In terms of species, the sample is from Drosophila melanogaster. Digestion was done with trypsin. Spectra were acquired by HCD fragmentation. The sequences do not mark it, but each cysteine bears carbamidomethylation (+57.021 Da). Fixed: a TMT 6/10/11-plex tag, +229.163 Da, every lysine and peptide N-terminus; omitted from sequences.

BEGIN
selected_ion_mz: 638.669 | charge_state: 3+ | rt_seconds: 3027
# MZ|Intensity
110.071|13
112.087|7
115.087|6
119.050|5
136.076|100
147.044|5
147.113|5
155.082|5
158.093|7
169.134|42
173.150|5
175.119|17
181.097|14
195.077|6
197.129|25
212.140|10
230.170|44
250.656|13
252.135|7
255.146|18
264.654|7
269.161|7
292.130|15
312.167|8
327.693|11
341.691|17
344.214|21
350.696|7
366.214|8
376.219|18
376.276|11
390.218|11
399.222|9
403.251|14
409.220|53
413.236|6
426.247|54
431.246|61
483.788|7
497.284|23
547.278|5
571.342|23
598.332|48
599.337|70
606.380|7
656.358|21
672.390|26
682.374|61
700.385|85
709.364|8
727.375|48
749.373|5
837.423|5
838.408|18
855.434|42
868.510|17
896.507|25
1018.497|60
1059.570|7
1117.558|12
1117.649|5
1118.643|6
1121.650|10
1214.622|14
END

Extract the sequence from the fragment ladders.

The precursor has m/z 638.669 and charge 3+, which gives a neutral mass of 1912.985 Da.

y series, read from the C-terminus, beginning at water plus a proton (19.018):
y1 175.119: +156.101 = R
y 426.247: +251.128 = an open gap
y 497.284: +71.037 = A
y 598.332: +101.048 = T
y 727.375: +129.043 = E
y 855.434: +128.059 = Q
y 1018.497: +163.063 = Y
y 1117.558: +99.061 = V
y 1214.622: +97.064 = P
Gap between the last y ion and the whole peptide (MH+): 699.37 = an open gap

Reading the b ions from the N-terminus, with a proton (1.007) as the start:
b1 344.214: +343.207 = N with the terminal +229.16
b2 431.246: +87.032 = S
b4 599.337: +168.091 = a mass that would fit A + P
b5 700.385: +101.048 = T
b7 896.507: +196.122 = a mass that would fit P + V
b8 1059.570: +163.063 = Y

Putting the steps together: NS<168.091>TPVYQETA<251.128>R. This is not a full sequence.

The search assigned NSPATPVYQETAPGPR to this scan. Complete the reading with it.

168.091: PA, 168.090 by calculation
251.128: PGP, 251.127 by calculation
Its calculated mass is 1912.985 Da, and the precursor gives 1912.985.

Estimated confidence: 0.99
Fragment ions: 175.119 y1 | 426.247 y4 | 497.284 y5 | 598.332 y6 | 727.375 y7 | 855.434 y8 | 1018.497 y9 | 1117.558 y10 | 1214.622 y11 | 344.214 b1 | 431.246 b2 | 599.337 b4 | 700.385 b5 | 896.507 b7 | 1059.570 b8 | 158.093 y1-NH3 | 255.146 y2-NH3 | 312.167 y3-NH3 | 409.220 y4-NH3 | 709.364 y7-H2O | 837.423 y8-H2O | 838.408 y8-NH3 | 413.236 b2-H2O | 682.374 b5-H2O | 403.251 a2 | 571.342 a4 | 672.390 a5 | 868.510 a7 | 155.082 int PG | 169.134 int PV-CO | 197.129 int PV | 252.135 int PGP | 292.130 int YQ | 112.087 imm. R-NH3 | 136.076 imm. Y | 230.170 intact tag